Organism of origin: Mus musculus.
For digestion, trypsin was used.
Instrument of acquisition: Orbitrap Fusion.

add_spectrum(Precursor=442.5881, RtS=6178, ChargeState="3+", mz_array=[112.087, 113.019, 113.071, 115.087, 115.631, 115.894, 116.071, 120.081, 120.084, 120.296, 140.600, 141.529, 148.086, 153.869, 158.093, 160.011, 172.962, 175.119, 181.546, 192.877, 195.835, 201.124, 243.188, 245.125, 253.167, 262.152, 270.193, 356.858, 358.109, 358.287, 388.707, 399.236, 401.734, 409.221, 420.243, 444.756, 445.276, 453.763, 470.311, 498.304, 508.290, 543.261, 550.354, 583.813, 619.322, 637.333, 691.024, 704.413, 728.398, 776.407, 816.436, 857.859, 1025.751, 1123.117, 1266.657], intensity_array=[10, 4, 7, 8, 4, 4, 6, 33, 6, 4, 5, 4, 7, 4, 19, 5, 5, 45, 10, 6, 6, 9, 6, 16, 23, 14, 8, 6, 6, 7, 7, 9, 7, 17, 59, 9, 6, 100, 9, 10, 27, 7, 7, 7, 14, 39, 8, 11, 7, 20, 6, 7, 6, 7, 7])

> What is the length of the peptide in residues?
It contains 8 residues.

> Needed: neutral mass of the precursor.
It is 1324.742 Da, since (m/z − 1.00728) × 3 gives that value.

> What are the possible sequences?
(tmtpro)-DLREVFSR - very high

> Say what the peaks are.
immonium R-NH3 at 112.087; immonium F at 120.081; y1-NH3 at 158.093; y1 at 175.119; y2-NH3 at 245.125; y2 at 262.152; internal LR at 270.193; y6-NH3^2 at 388.707; internal LRE at 399.236; y3 at 409.221; b1 at 420.243; y7-H2O^2 at 444.756; y7^2 at 453.763; internal LREV at 498.304; y4 at 508.290; y5-H2O at 619.322; y5 at 637.333; y6-NH3 at 776.407

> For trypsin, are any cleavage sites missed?
The missed-cleavage count is 1, with no cut after R3.

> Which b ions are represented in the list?
b1.

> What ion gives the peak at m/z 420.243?
At m/z 420.243 the ion is b1, which denotes the first residue (D), charge 1+.

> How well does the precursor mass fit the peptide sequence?
The deviation from the calculated m/z of 442.5881 is +0.1 ppm.